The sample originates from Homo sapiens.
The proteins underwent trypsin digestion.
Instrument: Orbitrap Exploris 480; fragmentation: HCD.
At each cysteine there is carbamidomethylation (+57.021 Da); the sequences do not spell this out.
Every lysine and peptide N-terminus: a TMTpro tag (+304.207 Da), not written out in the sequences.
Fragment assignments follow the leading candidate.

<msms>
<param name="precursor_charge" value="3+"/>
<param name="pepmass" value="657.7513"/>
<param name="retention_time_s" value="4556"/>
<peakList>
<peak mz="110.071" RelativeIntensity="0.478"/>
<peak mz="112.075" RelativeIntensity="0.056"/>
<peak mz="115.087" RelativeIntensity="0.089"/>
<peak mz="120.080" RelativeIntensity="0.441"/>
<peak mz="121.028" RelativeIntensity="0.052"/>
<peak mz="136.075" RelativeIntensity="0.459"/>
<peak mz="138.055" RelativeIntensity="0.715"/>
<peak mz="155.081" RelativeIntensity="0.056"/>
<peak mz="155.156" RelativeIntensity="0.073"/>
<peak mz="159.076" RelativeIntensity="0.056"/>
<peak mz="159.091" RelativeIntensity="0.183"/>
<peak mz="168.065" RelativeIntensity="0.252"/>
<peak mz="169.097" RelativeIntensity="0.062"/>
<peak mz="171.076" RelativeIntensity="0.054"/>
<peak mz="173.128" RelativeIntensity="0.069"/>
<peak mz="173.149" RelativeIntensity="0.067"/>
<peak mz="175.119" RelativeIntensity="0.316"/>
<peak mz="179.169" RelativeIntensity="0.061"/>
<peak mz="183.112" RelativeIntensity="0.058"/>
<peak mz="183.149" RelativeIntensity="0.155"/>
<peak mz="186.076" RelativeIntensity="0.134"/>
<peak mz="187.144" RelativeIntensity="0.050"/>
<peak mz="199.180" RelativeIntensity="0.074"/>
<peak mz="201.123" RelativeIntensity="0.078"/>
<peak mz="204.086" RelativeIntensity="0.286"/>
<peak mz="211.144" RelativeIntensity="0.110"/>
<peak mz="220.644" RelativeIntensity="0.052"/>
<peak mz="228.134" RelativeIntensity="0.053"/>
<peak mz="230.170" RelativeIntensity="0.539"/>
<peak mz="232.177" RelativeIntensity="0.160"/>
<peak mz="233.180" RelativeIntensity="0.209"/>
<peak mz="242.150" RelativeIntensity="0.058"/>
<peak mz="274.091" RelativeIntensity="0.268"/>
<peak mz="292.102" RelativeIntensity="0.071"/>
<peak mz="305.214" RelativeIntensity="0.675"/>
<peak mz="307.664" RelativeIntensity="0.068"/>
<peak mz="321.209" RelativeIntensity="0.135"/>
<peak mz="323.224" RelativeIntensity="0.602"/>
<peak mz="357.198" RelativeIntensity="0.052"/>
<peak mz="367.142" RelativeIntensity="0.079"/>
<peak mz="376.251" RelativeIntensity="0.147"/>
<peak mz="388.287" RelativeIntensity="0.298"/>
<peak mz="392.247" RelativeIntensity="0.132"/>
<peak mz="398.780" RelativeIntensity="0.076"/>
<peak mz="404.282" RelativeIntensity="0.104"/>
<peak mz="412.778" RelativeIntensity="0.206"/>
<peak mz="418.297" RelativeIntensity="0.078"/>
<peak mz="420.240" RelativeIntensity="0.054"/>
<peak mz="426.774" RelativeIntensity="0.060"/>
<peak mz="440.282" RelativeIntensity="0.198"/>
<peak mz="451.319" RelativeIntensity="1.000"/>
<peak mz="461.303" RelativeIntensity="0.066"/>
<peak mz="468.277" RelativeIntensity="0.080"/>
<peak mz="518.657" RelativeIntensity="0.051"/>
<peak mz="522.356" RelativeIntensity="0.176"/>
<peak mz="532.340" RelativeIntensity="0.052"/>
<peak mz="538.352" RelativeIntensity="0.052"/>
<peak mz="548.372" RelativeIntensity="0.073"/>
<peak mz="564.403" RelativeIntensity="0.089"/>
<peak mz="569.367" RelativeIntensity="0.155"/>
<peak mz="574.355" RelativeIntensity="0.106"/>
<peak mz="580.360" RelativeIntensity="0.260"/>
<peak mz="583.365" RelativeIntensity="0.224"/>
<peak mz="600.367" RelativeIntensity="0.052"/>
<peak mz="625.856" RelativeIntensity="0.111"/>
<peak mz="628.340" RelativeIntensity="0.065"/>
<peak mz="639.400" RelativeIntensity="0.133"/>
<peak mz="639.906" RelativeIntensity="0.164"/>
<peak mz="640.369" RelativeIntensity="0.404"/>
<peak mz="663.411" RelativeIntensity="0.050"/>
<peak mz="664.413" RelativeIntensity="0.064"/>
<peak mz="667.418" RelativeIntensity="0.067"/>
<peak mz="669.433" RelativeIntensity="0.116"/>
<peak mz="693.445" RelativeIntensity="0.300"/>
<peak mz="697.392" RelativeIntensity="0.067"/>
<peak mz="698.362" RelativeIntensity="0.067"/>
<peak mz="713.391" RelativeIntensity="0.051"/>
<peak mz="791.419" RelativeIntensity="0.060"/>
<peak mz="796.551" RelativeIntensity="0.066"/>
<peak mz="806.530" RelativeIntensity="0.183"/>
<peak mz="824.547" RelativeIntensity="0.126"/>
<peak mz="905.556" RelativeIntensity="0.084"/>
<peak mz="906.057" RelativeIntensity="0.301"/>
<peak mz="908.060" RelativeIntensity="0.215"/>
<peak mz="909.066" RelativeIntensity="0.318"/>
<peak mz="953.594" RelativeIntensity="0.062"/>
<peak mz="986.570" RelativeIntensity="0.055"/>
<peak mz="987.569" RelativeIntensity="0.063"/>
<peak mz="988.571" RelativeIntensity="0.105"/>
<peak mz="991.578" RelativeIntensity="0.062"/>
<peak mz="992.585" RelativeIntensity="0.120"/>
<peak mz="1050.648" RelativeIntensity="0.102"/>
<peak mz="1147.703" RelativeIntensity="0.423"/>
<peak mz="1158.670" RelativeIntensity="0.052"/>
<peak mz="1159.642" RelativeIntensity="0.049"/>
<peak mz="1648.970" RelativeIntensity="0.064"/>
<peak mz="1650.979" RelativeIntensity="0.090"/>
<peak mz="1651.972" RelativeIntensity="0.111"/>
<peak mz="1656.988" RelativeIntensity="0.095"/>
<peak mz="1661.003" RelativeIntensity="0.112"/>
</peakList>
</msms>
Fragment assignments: y1 (451.32); y2 (580.36); y3 (693.45); y4 (806.53); y5 (953.59); y6 (1050.65); y7 (1147.70); y7^2 (574.36); b1 (392.25); b2 (824.55); b2^2 (412.78); b3^2 (461.30); b5^2 (583.37); b6^2 (639.91); a2 (796.55); internal PPFLLE (697.39); immonium F (120.08); intact tag (305.21)
First choice: SKPPFLLEK (prob. 99%)
PTMs: only the fixed ones | Calculated mass: 1970.2386 Da | Bonds covered: 8 of 8 | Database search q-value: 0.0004 | Species: Homo sapiens | Residues whose order the peaks leave open: none